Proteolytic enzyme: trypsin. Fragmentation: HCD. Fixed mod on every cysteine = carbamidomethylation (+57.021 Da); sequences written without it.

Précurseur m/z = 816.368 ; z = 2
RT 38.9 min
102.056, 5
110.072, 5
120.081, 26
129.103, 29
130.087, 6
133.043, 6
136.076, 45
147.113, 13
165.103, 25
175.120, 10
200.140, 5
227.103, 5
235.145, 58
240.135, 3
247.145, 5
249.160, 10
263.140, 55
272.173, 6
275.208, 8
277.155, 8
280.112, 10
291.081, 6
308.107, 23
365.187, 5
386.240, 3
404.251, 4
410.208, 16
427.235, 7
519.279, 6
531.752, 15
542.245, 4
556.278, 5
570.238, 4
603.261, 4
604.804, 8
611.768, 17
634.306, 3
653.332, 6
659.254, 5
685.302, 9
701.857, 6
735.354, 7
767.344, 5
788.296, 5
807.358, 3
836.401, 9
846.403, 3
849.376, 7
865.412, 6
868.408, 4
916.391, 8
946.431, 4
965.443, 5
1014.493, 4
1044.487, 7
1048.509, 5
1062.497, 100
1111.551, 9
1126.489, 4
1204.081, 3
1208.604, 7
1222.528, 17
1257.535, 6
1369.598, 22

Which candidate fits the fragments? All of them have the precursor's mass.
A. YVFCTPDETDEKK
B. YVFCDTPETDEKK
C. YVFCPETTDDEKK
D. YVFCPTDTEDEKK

Which one? C, YVFCPETTDDEKK. Looking at matched b and y ions, we get 13 for A, 13 for B, 17 for C and 14 for D.

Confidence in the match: 99%
Fragment annotation: 102.056 (imm(E)) | 120.081 (imm(F)) | 129.103 (y1-18) | 130.087 (y1-17) | 133.043 (imm(C(cam))) | 136.076 (imm(Y)) | 147.113 (y1) | 227.103 (internal PE) | 235.145 (a2) | 247.145 (internal VF) | 263.140 (b2) | 275.208 (y2) | 280.112 (internal FC-28) | 308.107 (internal FC) | 386.240 (y3-18) | 404.251 (y3) | 410.208 (b3) | 519.279 (y4) | 531.752 (y9^2) | 542.245 (a4) | 570.238 (b4) | 611.768 (y10^2) | 634.306 (y5) | 659.254 (internal PETTDD) | 685.302 (y11^2) | 735.354 (y6) | 807.358 (precursor-18^2) | 836.401 (y7) | 965.443 (y8) | 1044.487 (y9-18) | 1062.497 (y9) | 1222.528 (y10) | 1369.598 (y11)